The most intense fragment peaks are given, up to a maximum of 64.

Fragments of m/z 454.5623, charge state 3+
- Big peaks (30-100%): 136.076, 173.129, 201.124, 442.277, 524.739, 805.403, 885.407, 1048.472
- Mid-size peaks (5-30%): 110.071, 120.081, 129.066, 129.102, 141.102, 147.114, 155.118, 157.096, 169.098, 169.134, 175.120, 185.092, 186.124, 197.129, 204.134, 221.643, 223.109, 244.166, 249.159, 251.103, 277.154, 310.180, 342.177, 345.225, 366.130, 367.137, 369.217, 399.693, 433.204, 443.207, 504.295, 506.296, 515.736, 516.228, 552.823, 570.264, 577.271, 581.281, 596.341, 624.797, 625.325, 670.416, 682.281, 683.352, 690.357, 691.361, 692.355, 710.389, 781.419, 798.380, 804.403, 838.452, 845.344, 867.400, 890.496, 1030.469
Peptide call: LSIYSDLHNDGK
Assignment confidence: confident
Modified residues: none; Elemental formula: C59H92N16O21; Precursor error: +2.0 ppm; Bonds covered: 10 of 11; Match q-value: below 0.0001; Protein: Peptidase M23 (Celly_0022, F0RFB5); Observed mass: 1360.665 Da; Order not fixed by the main ion series: N9-D10
Ions assigned: a2 173.129, Y immonium 136.076, y8 885.407, y9 1048.472, y9(2+) 524.739, b2 201.124, y5 570.264, y2 204.134, int. IY-28 249.159, y8(2+) 443.207, y7 798.380, y6 683.352, y4 433.204, y1-18 129.102, H immonium 110.071, y10(2+) 581.281, y11(2+) 624.797, int. YS-28 223.109, y1 147.114, y9-17(2+) 516.228, int. YS 251.103, y8-18 867.400, int. HND 367.137, y9-18(2+) 515.736, int. YSD 366.130, y9-18 1030.469, y6(2+) 342.177, y2-18 186.124, y7(2+) 399.693, int. IY 277.154
Probably co-isolated: YREQLNIPVAR, 3+, precursor 453.59. Ions: y1 175.120, y3 345.225, y4 442.277, b4 577.271, b5 690.357, b6 804.403

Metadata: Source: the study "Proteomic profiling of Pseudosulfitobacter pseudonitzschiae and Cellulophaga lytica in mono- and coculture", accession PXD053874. Species in the dataset: Cellulophaga lytica and Pseudosulfitobacter pseudonitzschiae. For digestion, trypsin was used. The instrument in this experiment was Orbitrap Exploris 480; ions were fragmented by HCD.